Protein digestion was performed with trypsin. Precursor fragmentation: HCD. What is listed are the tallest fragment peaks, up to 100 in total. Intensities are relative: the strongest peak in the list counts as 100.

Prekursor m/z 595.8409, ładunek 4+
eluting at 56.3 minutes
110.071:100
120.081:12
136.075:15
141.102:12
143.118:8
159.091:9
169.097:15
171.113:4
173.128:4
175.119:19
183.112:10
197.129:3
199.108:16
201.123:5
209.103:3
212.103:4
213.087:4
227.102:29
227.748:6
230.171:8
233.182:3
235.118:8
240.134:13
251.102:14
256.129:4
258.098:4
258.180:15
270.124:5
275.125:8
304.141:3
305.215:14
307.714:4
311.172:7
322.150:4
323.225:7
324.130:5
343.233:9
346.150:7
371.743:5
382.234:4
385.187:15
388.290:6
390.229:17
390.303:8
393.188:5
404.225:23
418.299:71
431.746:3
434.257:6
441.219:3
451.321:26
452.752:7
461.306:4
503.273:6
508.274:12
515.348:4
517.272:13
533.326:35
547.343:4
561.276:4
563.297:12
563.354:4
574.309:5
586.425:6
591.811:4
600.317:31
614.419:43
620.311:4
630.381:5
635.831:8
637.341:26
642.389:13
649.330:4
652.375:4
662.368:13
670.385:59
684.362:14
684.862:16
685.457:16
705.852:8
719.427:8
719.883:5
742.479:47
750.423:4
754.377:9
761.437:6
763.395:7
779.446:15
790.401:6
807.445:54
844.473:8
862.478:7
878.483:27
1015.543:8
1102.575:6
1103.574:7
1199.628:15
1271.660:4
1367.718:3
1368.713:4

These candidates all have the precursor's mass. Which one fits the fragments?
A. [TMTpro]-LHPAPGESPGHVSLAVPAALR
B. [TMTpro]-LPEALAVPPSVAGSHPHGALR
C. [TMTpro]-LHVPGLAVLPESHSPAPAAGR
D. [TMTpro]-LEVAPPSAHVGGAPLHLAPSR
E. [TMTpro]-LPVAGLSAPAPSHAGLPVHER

E
b and y ions matched to peaks: 2 for A, 4 for B, 2 for C, 3 for D and 22 for E.

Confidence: very strong
What each peak is:
* 110.071 = H immonium
* 141.102 = internal AP-CO
* 143.118 = internal VA-CO
* 169.097 = internal AP
* 171.113 = internal VA
* 173.128 = internal LS-CO
* 175.119 = y1+
* 183.112 = internal LS-H2O
* 197.129 = internal PV
* 201.123 = internal LS
* 209.103 = internal HA
* 240.134 = internal APA
* 256.129 = internal SAP
* 304.141 = internal PSH-H2O
* 305.215 = intact tag
* 322.150 = internal PSH
* 390.303 = a1+
* 393.188 = internal APSH
* 404.225 = y7++
* 418.299 = b1+
* 441.219 = y3+
* 508.274 = y9++
* 515.348 = b2+
* 561.276 = internal PAPSHA
* 563.297 = internal PSHAGL
* 586.425 = a3+
* 600.317 = y11++
* 614.419 = b3+
* 620.311 = y5-NH3+
* 635.831 = y12++
* 637.341 = y5+
* 684.362 = y13++
* 684.862 = y13++ isotope
* 685.457 = b4+
* 719.883 = y14++
* 742.479 = b5+
* 750.423 = y6+
* 763.395 = y15++
* 807.445 = y7+
* 878.483 = y8+
* 1015.543 = y9+
* 1102.575 = y10+
* 1103.574 = y10+ isotope
* 1199.628 = y11+
* 1367.718 = y13+
* 1368.713 = y13+ isotope